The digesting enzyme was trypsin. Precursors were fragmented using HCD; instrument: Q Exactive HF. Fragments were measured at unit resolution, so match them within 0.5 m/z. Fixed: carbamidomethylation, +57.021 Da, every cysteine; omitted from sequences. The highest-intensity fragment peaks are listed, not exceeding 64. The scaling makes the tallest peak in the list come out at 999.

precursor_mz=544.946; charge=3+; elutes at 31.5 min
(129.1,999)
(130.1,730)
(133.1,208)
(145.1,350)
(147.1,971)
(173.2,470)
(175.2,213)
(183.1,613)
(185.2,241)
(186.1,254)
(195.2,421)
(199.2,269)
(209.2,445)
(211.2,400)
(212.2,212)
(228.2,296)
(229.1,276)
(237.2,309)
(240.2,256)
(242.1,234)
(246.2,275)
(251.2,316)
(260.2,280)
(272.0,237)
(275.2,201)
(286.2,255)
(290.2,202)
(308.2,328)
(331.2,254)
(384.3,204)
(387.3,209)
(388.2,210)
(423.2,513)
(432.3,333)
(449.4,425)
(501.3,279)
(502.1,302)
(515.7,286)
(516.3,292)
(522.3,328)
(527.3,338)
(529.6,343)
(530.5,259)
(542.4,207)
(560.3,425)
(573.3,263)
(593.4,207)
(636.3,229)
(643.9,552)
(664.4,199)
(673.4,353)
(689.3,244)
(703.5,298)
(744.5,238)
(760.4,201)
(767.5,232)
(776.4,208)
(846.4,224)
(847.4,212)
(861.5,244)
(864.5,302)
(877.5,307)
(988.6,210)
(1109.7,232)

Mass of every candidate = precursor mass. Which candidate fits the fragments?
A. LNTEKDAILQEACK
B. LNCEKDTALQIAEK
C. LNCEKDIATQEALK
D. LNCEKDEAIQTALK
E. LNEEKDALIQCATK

D: LNCEKDEAIQTALK. Matching the b and y ions to the spectrum gives 5 for A, 8 for B, 9 for C, 12 for D and 5 for E.

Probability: 99%
Fragment ions: 147.1 is y(1), 260.2 is y(2), 331.2 is y(3), 432.3 is y(4), 560.3 is y(5), 673.4 is y(6), 744.5 is y(7), 988.6 is y(9), 703.5 is y(12)^2, 228.2 is b(2), 388.2 is b(3), 129.1 is y(1)-18, 242.1 is y(2)-18, 760.4 is b(6) or y(13)^2